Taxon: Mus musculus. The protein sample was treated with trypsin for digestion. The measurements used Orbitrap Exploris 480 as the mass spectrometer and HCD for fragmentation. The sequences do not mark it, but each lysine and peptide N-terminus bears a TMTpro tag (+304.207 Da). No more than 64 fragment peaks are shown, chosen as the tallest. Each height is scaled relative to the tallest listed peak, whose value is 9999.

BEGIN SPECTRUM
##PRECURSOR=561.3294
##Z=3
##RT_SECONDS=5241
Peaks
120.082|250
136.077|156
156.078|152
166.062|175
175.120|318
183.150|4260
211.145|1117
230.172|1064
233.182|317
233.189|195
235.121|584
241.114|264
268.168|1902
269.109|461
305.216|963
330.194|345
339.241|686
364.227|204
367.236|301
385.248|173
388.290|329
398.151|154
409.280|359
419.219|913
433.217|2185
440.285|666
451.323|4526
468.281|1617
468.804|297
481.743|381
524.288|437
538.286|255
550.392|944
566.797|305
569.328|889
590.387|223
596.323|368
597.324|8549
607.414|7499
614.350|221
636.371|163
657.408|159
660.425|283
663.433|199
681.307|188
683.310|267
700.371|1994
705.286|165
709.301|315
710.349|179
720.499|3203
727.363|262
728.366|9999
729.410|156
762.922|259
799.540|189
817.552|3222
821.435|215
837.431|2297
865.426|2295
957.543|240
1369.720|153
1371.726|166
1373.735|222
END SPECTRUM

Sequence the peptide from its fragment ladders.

The precursor has m/z 561.3294 and charge 3+, which gives a neutral mass of 1680.966 Da.

y series | from C-terminus | start H2O + H+ (19.018):
y1 451.323: +432.305 = K(+304.21)
y2 550.392: +99.069 = V
y3 607.414: +57.022 = G
y4 720.499: +113.085 = L/I
y5 817.552: +97.053 = P
From: last y ion; to: whole peptide (MH+); difference: 864.42 = unidentified residues

Beginning at a proton (1.007), read the b ions from the N-terminus:
b1 468.281: +467.274 = Y with the terminal +304.21
b2 597.324: +129.043 = E
b3 728.366: +131.042 = M
b4 865.426: +137.060 = H

The peptide YEMHPLGVK is the match, with a theoretical mass of 1680.952 Da. The steps do not tell L from I, so the letters chosen there are not shown by the ladders.

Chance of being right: 99%
Ion assignments:
m/z 728.366: b3
m/z 597.324: b2
m/z 607.414: y3
m/z 451.323: y1
m/z 183.150: internal-PL-28
m/z 817.552: y5
m/z 720.499: y4
m/z 837.431: a4
m/z 865.426: b4
m/z 433.217: b4(2+)
m/z 700.371: a3
m/z 268.168: internal-PLG
m/z 468.281: b1
m/z 211.145: internal-PL
m/z 305.216: intact tag
m/z 550.392: y2
m/z 569.328: a2
m/z 440.285: a1
m/z 235.121: internal-HP
m/z 269.109: internal-MH
m/z 481.743: b5(2+)
m/z 409.280: y5(2+)
m/z 566.797: b7(2+)
m/z 367.236: internal-PLGV
m/z 241.114: internal-MH-28
m/z 538.286: b6(2+)
m/z 590.387: y3-17
m/z 710.349: b3-18
m/z 136.077: imm. Y
m/z 398.151: internal-EMH